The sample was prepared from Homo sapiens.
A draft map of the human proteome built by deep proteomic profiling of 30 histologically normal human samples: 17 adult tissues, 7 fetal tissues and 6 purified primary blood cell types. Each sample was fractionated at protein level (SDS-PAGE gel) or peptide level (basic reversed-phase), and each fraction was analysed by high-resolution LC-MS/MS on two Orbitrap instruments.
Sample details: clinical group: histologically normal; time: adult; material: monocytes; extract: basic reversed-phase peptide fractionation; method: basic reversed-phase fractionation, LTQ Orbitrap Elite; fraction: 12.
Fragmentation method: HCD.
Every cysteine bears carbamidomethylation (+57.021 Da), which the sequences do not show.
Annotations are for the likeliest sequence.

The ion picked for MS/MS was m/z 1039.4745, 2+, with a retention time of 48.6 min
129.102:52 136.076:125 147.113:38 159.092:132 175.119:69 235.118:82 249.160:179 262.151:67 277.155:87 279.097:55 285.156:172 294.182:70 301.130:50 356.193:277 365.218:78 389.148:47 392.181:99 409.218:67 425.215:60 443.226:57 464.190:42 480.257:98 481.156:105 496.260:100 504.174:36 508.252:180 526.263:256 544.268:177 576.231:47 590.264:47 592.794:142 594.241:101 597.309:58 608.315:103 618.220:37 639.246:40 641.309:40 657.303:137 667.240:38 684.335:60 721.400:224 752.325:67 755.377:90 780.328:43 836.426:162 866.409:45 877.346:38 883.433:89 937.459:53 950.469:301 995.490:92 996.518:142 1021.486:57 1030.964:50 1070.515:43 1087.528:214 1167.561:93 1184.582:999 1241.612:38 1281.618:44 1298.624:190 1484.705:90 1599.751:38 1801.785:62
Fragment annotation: 136.076 -> imm(Y), 159.092 -> imm(W), 175.119 -> y1, 235.118 -> int(PH), 249.160 -> a2, 262.151 -> y2, 277.155 -> b2, 279.097 -> int(YD), 301.130 -> int(WN), 389.148 -> int(SDW), 392.181 -> b3, 409.218 -> y3, 464.190 -> int(PHND), 480.257 -> y4, 481.156 -> int(YDSD), 504.174 -> int(DSDW), 544.268 -> y9++, 576.231 -> b5-H2O, 592.794 -> y10++, 594.241 -> b5, 608.315 -> y5, 721.400 -> y6, 752.325 -> a6, 780.328 -> b6, 836.426 -> y7, 950.469 -> y8, 1030.964 -> p-NH3++, 1087.528 -> y9, 1167.561 -> y10-NH3, 1184.582 -> y10, 1298.624 -> y11, 1484.705 -> y12, 1801.785 -> y15
Best candidate: IYDSDWNPHNDIQAFSR
Posterior probability: 99%
PTMs: none
Chemical formula: C92H128N26O30
Explained intensity: 63%
Cleavages seen: 14 of 16
Neutral mass: 2076.934 Da